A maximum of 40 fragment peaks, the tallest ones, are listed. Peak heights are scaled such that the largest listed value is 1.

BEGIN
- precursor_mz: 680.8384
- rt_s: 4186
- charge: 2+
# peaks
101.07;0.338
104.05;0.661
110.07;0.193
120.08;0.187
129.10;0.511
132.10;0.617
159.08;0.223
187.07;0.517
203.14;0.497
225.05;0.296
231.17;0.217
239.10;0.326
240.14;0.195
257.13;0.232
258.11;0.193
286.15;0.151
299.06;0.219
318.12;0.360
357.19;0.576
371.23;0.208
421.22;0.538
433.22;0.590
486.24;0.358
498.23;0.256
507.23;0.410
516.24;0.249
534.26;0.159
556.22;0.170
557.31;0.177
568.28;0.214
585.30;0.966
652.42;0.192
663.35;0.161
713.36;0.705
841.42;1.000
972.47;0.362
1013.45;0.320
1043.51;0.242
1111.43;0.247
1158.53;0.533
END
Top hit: REEAVQQMADAL [confident]
Mods: none
Calculated monoisotopic mass: 1359.6453 Da
Bonds covered: 9 of 11
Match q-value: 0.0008
Precursor neutral mass: 1359.662 Da
Order not shown by the fragments: R1-E2, E3-A4
Explained peaks: 101.07 -> immonium Q, 104.05 -> immonium M, 132.10 -> y_1, 159.08 -> internal AD-CO, 187.07 -> internal AD, 203.14 -> y_2, 257.13 -> internal QQ, 258.11 -> internal ADA, 286.15 -> b_2, 318.12 -> internal MAD, 357.19 -> b_6 2+, 421.22 -> b_7 2+, 486.24 -> b_4, 557.31 -> a_5, 568.28 -> b_5-NH3, 585.30 -> b_5, 713.36 -> b_6, 841.42 -> b_7, 972.47 -> b_8, 1043.51 -> b_9, 1158.53 -> b_10

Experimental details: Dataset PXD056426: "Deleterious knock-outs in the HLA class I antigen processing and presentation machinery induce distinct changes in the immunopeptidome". Sample: Homo sapiens. Sample conditions: strain: HAP1; material: cultured cells; extract: HLA class I immunopeptides (W6/32 immunoprecipitation). No protease was added before measurement. Measured on Q Exactive HF (HCD).